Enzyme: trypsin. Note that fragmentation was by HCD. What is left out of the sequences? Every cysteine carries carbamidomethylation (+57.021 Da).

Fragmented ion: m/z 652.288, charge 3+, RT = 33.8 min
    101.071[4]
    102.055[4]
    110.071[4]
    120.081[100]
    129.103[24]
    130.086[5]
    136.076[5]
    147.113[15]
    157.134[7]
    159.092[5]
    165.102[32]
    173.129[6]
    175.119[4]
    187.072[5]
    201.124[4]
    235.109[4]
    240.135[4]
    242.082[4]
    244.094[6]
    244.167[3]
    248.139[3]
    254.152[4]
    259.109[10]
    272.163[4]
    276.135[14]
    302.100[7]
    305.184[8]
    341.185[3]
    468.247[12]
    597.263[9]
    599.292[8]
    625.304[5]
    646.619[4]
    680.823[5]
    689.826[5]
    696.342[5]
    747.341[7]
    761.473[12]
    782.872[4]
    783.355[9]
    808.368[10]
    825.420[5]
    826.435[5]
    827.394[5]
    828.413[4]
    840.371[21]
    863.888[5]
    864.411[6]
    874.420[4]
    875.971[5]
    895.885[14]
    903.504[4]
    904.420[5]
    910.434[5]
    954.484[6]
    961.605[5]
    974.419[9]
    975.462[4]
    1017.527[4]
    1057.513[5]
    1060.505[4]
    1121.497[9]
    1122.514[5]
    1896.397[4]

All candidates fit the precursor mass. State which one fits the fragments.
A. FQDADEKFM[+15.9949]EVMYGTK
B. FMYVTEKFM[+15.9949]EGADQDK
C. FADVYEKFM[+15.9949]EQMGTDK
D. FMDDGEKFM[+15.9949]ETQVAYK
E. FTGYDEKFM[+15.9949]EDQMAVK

Answer A: FQDADEKFM[+15.9949]EVMYGTK.

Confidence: 99%
Assigned peaks:
m/z 147.11: y1
m/z 305.18: y3
m/z 468.25: y4
m/z 599.29: y5
m/z 827.39: y7
m/z 974.42: y8
m/z 1121.50: y9
m/z 625.30: y10 2+
m/z 689.83: y11 2+
m/z 747.34: y12 2+
m/z 840.37: y14 2+
m/z 276.14: b2
m/z 129.10: y1-H2O
m/z 130.09: y1-NH3
m/z 910.43: y8-CH4SO
m/z 1057.51: y9-CH4SO
m/z 680.82: y11-H2O 2+
m/z 808.37: y14-CH4SO 2+
m/z 259.11: b2-NH3
m/z 895.89: b15-H2O 2+
m/z 248.14: a2
m/z 646.62: p-NH3 3+
m/z 187.07: int DA
m/z 244.09: int QD
m/z 302.10: int DAD
m/z 101.07: immonium Q
m/z 102.06: immonium E
m/z 120.08: immonium F
m/z 136.08: immonium Y